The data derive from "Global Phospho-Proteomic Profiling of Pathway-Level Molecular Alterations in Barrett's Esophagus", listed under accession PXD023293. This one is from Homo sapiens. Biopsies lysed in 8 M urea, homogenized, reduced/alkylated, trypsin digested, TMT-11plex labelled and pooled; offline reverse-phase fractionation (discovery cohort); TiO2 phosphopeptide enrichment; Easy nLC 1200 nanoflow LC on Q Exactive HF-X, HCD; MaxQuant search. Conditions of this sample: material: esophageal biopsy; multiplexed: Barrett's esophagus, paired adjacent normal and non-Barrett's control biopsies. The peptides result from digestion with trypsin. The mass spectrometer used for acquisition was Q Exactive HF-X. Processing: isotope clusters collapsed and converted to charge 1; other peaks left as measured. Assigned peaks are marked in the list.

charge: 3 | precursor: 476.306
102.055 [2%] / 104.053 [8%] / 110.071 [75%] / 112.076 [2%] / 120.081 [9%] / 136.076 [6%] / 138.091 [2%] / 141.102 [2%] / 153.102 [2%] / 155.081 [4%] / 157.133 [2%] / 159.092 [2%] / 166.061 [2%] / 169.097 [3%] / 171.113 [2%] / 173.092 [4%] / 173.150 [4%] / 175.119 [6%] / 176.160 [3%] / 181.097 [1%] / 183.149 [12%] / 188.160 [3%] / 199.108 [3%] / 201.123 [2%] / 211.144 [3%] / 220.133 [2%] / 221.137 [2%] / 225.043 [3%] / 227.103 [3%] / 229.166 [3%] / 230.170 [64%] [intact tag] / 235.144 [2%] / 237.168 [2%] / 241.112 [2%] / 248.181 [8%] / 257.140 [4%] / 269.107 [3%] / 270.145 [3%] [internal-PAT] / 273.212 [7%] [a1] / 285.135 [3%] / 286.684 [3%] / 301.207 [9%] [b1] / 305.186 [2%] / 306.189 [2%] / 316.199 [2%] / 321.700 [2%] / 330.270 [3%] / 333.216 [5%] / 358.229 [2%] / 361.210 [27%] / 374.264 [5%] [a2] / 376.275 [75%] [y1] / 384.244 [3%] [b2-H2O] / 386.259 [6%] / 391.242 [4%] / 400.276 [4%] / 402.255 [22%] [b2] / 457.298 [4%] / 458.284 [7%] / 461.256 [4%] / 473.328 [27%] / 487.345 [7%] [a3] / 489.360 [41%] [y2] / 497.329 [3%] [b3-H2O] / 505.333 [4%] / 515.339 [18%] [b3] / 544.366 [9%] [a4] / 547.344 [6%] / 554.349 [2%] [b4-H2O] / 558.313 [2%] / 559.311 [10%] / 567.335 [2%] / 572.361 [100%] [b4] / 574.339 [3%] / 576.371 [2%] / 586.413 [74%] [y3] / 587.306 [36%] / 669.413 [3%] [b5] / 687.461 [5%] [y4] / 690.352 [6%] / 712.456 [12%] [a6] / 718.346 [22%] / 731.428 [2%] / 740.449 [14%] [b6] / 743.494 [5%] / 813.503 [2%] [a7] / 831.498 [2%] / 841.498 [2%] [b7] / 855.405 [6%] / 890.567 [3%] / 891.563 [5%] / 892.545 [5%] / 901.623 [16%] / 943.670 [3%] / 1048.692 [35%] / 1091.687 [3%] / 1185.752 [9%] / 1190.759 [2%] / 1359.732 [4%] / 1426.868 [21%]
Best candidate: [TMT6plex]-ATLGPATPLK[TMT6plex]
How sure: 0.99
Could also be: none close
Mods: a TMT 6/10/11-plex tag on the N-terminus and a TMT 6/10/11-plex tag on K10
Bond coverage: 9 of 9
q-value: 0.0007
Protein: Uncharacterized protein C6orf132 (C6orf132, Q5T0Z8)
Position in protein: 665-674
Taxon: Homo sapiens
Precursor neutral mass: 1425.896 Da
Order not fixed by the main ion series: none